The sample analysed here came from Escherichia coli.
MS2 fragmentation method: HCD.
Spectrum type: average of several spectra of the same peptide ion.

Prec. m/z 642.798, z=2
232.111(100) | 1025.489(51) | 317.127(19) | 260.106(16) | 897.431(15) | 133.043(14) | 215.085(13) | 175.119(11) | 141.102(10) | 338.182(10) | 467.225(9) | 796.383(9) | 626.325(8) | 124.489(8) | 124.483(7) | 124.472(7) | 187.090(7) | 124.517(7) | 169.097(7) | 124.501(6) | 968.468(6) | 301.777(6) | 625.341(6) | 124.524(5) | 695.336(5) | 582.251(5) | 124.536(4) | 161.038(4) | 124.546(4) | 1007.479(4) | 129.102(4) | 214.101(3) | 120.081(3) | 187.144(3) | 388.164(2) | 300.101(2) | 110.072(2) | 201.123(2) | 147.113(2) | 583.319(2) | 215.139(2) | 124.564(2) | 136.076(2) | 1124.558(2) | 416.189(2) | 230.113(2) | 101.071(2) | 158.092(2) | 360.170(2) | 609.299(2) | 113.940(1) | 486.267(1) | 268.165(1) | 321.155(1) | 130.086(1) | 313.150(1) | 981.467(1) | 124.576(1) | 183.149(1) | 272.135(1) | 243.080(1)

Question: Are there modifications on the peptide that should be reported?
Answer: Yes, the peptide is modified: carbamidomethylation on C1.

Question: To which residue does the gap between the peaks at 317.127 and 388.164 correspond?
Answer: Gap of 71.037 observed, consistent with residue mass 71.037 for alanine (A).

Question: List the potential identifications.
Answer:
1. C[Carbamidomethyl]VGATTLDEYR, 99%

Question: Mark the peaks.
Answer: 175.119 y1+, 338.182 y2+, 467.225 y3+, 582.251 y4+, 695.336 y5+, 796.383 y6+, 897.431 y7+, 968.468 y8+, 1025.489 y9+, 1124.558 y10+, 260.106 b2+, 317.127 b3+, 388.164 b4+, 158.092 y1-NH3+, 321.155 y2-NH3+, 1007.479 y9-H2O+, 133.043 a1+, 232.111 a2+, 360.170 a4+, 187.144 int. TL-CO, 215.139 int. TL, 230.113 int. GAT, 136.076 imm Y

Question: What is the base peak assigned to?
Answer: That peak, m/z 232.111, is a2+: the first 2 residues (CV), charge 1+, minus CO.